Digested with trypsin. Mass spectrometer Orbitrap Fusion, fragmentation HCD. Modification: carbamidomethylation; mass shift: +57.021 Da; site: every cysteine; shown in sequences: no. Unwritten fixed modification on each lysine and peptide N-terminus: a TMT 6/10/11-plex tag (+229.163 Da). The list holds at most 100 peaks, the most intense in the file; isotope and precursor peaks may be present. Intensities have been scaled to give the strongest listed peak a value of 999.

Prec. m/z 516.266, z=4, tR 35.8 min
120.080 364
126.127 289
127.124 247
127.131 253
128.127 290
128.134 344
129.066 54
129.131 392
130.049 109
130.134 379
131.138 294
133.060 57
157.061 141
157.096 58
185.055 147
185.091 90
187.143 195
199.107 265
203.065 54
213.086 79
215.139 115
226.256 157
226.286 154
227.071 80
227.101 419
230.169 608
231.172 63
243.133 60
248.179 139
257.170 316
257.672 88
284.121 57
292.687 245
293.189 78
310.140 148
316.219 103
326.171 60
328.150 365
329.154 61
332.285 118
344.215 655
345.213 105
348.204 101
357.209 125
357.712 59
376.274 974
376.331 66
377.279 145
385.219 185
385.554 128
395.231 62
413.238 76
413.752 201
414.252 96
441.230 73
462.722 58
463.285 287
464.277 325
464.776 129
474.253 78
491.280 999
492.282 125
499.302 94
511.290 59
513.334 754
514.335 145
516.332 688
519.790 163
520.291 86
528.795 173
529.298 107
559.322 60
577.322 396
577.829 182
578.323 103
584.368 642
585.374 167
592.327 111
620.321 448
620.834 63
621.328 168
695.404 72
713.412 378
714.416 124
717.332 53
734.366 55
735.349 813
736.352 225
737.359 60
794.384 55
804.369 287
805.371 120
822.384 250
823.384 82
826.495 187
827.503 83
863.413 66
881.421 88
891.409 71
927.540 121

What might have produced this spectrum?
NFEDSSPETLEAHK
Est. probability: 99%

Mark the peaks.
376.274 y1, 513.334 y2, 257.170 y2²⁺, 584.368 y3, 292.687 y3²⁺, 713.412 y4, 357.209 y4²⁺, 826.495 y5, 413.752 y5²⁺, 927.540 y6, 464.277 y6²⁺, 528.795 y7²⁺, 577.322 y8²⁺, 385.219 y8³⁺, 620.834 y9²⁺, 344.215 b1, 491.280 b2, 620.321 b3, 735.349 b4, 822.384 b5, 695.404 y4-H2O, 348.204 y4-H2O²⁺, 519.790 y7-H2O²⁺, 474.253 b2-NH3, 717.332 b4-H2O, 804.369 b5-H2O, 891.409 b6-H2O, 316.219 a1, 463.285 a2, 592.327 a3, 794.384 a5, 157.096 SP-CO internal, 185.055 DS-H2O internal, 185.091 SP internal, 187.143 TL-CO internal, 199.107 PE-CO internal, 203.065 DS internal, 215.139 TL internal, 227.101 PE internal, 243.133 LE internal, 310.140 PET-H2O internal, 328.150 PET internal, 441.230 PETL internal, 120.080 imm F, 230.169 tag ion, 126.127 reporter, 127.124 reporter, 127.131 reporter, 128.127 reporter, 128.134 reporter, 129.131 reporter, 130.134 reporter, 131.138 reporter, 231.172 tag ion isotope, 257.672 y2²⁺ isotope, 293.189 y3²⁺ isotope, 329.154 PET internal isotope, 357.712 y4²⁺ isotope, 377.279 y1 isotope, 385.554 y8³⁺ isotope, 414.252 y5²⁺ isotope, 464.776 y6²⁺ isotope, 492.282 b2 isotope, 514.335 y2 isotope, 520.291 y7-H2O²⁺ isotope, 529.298 y7²⁺ isotope, 577.829 y8²⁺ isotope, 585.374 y3 isotope, 621.328 b3 isotope, 714.416 y4 isotope, 736.352 b4 isotope, 737.359 b4 2nd isotope, 805.371 b5-H2O isotope, 823.384 b5 isotope, 827.503 y5 isotope

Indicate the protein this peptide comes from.
Importin-11 (IPO11, Q9UI26), residues 338 to 351.